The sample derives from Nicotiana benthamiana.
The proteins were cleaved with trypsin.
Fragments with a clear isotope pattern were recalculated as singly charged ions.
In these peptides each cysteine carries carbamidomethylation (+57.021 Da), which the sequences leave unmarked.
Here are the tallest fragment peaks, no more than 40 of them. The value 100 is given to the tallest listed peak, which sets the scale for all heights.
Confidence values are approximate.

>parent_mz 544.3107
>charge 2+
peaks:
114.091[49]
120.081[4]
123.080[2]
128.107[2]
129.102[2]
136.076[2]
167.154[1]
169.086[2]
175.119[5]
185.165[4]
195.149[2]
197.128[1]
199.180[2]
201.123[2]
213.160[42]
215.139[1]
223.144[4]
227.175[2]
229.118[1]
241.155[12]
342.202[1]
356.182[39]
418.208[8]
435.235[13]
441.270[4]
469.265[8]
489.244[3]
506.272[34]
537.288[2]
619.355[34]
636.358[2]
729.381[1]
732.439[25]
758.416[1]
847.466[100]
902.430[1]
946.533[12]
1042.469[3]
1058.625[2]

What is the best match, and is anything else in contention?
(+42.01)-VVDLLAPYR (confidence 90%)

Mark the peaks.
114.091 (a1), 136.076 (immonium Y), 175.119 (y1), 199.180 (internal LL-28), 201.123 (internal DL-28), 213.160 (a2), 223.144 (b2-18), 227.175 (internal LL), 229.118 (internal DL), 241.155 (b2), 342.202 (internal DLL), 356.182 (b3), 418.208 (y3-17), 435.235 (y3), 441.270 (a4), 469.265 (b4), 489.244 (y4-17), 506.272 (y4), 619.355 (y5), 732.439 (y6), 847.466 (y7), 946.533 (y8)

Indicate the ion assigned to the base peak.
m/z 847.466, ion y7, the last 7 residues (DLLAPYR), charge 1+.

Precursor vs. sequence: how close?
The calculated m/z equals 544.3109; accordingly, the error equals -0.5 ppm.